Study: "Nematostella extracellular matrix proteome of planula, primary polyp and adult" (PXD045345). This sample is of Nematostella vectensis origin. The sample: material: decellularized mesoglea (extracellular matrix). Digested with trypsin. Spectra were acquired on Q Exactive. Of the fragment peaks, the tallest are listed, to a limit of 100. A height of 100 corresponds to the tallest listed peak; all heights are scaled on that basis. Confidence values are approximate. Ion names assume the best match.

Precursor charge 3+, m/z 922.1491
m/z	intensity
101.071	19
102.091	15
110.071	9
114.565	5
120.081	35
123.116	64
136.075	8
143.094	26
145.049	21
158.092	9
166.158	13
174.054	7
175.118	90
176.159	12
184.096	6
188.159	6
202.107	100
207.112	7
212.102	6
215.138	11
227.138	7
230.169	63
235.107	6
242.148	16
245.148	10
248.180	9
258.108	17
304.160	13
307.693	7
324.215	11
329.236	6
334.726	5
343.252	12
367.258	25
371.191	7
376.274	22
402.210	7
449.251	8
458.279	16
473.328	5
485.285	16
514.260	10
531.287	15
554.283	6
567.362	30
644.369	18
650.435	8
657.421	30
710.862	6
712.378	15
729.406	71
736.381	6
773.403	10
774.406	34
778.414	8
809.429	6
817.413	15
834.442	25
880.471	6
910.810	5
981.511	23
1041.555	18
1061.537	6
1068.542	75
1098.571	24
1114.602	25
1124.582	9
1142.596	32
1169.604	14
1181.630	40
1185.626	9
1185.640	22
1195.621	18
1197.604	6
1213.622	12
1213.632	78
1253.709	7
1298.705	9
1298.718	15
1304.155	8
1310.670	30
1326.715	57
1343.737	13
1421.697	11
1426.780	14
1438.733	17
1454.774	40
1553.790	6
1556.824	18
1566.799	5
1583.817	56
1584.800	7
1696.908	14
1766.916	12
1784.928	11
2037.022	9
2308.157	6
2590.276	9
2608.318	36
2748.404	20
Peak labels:
- y1, 175.118
- y2, 304.160
- y4, 531.287
- y5, 644.369
- y6, 834.442
- y7, 981.511
- y8, 1068.542
- y9, 1181.630
- y10, 1310.670
- y11, 1438.733
- b1, 343.252
- b2, 458.279
- b3^2, 307.693
- b4, 729.406
- b6^2, 449.251
- b8, 1041.555
- b9, 1142.596
- b10, 1213.632
- b11, 1326.715
- b12, 1454.774
- b13, 1583.817
- b14, 1696.908
- y1-NH3, 158.092
- y4-NH3, 514.260
- y6-NH3, 817.413
- y11-NH3, 1421.697
- y11-H2O^2, 710.862
- b4-NH3, 712.378
- b5-NH3, 809.429
- b6-NH3, 880.471
- b9-H2O, 1124.582
- b10-H2O, 1195.621
- b13-NH3, 1566.799
- b15-NH3, 1766.916
- a9, 1114.602
- a10, 1185.640
- a11, 1298.718
- a12, 1426.780
- internal SF-CO, 207.112
- internal SF, 235.107
- internal LQ, 242.148
- internal QE, 258.108
- internal LQE, 371.191
- imm Q, 101.071
- imm F, 120.081
- whole tag, 230.169
Assignment: [+229.1629]-LDRDPASGTALQEISFW[+3.9949]LNLER 0.90
Modifications: a TMT 6/10/11-plex tag on the N-terminus and oxidation to kynurenine on W17
Formula: C119[13C]4H195N32[15N]O39
Calculated mass: 2763.4394 Da
Precursor mass error: -5.1 ppm
Source protein: Dynein heavy chain, cytoplasmic (NEMVEDRAFT_v1g241316, A7RXA1)
Position in protein: 264-285
Neutral mass: 2763.425 Da
Order not shown by the fragments: P5-A6, S7-G8, N19-L20